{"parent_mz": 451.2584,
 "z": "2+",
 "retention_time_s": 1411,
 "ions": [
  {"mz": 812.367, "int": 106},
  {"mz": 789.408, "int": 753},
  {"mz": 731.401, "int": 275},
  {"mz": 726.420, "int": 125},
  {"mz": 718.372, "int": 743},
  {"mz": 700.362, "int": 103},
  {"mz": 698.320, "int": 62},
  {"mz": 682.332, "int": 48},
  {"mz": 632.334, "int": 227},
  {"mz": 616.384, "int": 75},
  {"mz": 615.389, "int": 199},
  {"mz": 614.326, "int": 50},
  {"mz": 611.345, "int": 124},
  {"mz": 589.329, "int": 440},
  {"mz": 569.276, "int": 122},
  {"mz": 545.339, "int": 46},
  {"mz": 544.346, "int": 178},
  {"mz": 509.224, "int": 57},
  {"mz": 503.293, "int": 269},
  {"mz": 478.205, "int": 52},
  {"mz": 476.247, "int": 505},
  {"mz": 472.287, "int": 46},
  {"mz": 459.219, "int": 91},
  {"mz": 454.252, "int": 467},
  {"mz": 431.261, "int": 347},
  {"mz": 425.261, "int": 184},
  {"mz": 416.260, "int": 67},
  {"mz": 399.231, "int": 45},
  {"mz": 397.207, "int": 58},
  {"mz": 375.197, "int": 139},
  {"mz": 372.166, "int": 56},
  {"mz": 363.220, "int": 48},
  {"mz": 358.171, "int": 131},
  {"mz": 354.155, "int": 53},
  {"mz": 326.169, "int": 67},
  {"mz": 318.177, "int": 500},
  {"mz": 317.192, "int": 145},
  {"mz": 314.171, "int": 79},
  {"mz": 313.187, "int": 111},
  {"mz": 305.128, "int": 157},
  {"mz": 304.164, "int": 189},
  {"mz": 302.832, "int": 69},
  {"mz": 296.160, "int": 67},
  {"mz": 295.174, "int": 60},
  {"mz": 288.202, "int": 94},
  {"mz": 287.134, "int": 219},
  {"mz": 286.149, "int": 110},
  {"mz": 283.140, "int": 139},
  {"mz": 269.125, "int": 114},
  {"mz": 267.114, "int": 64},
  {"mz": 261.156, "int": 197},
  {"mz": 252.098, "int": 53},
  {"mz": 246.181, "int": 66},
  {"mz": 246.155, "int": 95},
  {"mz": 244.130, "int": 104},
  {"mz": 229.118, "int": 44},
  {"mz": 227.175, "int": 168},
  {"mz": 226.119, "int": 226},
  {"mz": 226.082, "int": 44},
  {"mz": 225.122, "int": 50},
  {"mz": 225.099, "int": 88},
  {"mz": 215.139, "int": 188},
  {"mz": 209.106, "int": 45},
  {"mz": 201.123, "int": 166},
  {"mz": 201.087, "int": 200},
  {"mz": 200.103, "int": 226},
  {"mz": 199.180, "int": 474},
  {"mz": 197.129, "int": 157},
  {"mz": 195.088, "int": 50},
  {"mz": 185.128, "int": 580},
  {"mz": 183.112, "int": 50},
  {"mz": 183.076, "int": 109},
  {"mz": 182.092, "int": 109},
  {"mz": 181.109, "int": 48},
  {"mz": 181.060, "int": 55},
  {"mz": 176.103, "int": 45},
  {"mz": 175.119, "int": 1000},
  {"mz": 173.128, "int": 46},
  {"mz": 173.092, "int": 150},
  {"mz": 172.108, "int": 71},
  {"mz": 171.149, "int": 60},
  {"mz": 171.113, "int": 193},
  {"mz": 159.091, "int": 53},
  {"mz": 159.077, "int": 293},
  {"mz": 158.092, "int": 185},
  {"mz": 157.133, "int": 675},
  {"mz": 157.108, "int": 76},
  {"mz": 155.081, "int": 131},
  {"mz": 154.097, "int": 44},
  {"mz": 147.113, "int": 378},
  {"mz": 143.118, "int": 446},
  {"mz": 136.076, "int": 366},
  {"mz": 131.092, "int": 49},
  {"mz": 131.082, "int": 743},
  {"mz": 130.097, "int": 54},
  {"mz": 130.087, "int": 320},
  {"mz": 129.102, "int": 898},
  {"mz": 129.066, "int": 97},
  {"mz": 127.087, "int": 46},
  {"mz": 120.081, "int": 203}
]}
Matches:
1. SAQALLGNK (0.99)
Modifications: none | Elemental formula: C38H68N12O13 | Theoretical neutral mass: 900.5029 Da | Precursor error: -0.7 ppm | Explained intensity: 26% | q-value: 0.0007 | Measured neutral mass: 900.502 Da | Order not fixed by the main ion series: S1-A2
Fragment ions:
| m/z | ion |
|---|---|
| 129.10 | y1-H2O |
| 130.09 | y1-NH3 |
| 131.08 | a2 |
| 147.11 | y1 |
| 159.08 | b2 |
| 244.13 | y2-NH3 |
| 261.16 | y2 |
| 269.13 | b3-H2O |
| 287.13 | b3 |
| 313.19 | int QAL |
| 318.18 | y3 |
| 358.17 | b4 |
| 399.23 | y8-NH3++ |
| 431.26 | y4 |
| 544.35 | y5 |
| 615.39 | y6 |
| 726.42 | y7-NH3 |
Probably mixed in: IAEITAER, charge 2, m/z 451.75; its peaks: y1 175.12, b2 185.13, b3 314.17, y3 375.20, y4 476.25, y5 589.33, y6 718.37, y7 789.41

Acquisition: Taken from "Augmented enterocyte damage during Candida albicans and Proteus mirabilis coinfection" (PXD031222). Species in the dataset: Candida albicans and Proteus mirabilis HI4320. Digestion was done with trypsin. Acquisition was done on Q Exactive HF.